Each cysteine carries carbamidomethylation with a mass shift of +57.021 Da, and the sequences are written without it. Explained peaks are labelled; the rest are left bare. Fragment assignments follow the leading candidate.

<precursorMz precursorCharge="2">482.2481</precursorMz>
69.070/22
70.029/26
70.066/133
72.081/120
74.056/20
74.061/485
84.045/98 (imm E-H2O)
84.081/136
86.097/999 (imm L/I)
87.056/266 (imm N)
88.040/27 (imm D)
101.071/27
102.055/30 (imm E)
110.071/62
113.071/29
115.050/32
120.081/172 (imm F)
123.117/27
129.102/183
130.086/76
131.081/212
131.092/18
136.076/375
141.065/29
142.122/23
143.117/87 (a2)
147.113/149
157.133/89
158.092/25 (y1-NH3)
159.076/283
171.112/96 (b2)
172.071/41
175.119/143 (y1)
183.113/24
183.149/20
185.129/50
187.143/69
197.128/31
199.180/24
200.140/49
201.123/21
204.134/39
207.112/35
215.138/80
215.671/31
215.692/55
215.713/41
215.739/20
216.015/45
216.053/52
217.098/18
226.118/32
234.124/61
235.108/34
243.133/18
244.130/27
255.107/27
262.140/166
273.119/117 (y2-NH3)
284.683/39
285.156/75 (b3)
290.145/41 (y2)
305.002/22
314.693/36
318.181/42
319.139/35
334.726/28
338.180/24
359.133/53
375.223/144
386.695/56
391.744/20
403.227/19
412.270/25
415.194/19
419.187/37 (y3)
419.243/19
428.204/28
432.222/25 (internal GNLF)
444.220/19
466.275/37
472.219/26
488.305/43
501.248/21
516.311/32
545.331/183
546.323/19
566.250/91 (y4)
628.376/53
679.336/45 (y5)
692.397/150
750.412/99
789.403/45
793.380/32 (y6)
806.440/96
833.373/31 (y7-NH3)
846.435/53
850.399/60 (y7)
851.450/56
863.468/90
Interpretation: LGNLFEDR
Est. probability: 99%
Chemical formula: C42H66N12O14
Monoisotopic mass: 962.4821 Da
Backbone bonds with an ion: 7 of 7
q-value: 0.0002
Order taken from the database: none

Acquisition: Digestion of the proteins employed trypsin. Instrument = Q Exactive HF-X; fragmentation = HCD.